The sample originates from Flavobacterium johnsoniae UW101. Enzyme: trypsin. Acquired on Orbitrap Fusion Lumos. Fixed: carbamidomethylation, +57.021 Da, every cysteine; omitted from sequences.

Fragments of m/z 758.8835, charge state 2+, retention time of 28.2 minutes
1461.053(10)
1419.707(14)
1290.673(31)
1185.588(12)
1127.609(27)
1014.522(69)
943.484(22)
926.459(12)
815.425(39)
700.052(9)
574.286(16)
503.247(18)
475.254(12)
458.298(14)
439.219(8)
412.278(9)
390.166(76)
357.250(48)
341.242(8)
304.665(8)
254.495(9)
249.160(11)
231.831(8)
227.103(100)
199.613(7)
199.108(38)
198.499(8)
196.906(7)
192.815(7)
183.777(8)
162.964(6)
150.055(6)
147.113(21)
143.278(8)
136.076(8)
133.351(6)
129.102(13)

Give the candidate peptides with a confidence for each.
1. PEYLAQGDNATPIK (prob. 99%)

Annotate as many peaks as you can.
129.102 [y1-18], 136.076 [imm. Y], 147.113 [y1], 199.108 [a2], 227.103 [b2], 357.250 [y3], 390.166 [b3], 458.298 [y4], 475.254 [a4], 503.247 [b4], 574.286 [b5], 815.425 [y8], 926.459 [y9-17], 943.484 [y9], 1014.522 [y10], 1127.609 [y11], 1290.673 [y12], 1419.707 [y13]

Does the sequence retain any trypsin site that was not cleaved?
There are none.

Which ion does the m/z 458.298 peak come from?
The ion y4 gives the peak at m/z 458.298; it corresponds to the last 4 residues (TPIK), charge 1+.

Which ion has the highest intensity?
m/z 227.103 is assigned as b2, that is, the first 2 residues (PE), charge 1+.

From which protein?
Uncharacterized protein (Fjoh_0601, A5FMD1), residues 754 to 767.